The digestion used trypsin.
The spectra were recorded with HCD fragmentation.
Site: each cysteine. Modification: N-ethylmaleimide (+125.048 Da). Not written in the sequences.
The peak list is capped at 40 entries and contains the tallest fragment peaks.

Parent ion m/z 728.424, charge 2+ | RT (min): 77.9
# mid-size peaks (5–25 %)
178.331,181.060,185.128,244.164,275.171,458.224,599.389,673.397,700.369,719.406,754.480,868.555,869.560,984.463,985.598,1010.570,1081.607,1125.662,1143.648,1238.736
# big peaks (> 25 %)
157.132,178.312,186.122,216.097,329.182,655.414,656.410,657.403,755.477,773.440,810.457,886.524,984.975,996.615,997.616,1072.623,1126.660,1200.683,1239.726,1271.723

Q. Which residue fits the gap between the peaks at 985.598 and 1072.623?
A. For a gap of 87.025, the match is serine (S), with residue mass 87.032.

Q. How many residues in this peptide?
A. Peptide length = 15 residues.

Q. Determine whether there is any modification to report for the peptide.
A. Nope.

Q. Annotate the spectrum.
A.
216.097 int GAS
886.524 y8
1072.623 y10
1200.683 y12
1271.723 y13
773.440 y7
157.132 a2
185.128 b2
244.164 y2
1125.662 y11-H2O
985.598 y9
719.406 precursor-H2O^2+
1143.648 y11

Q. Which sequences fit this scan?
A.
1. ALAGASVISVLTEPK: 99%

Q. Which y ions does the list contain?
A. y2, y7, y8, y9, y10, y11, y12 and y13.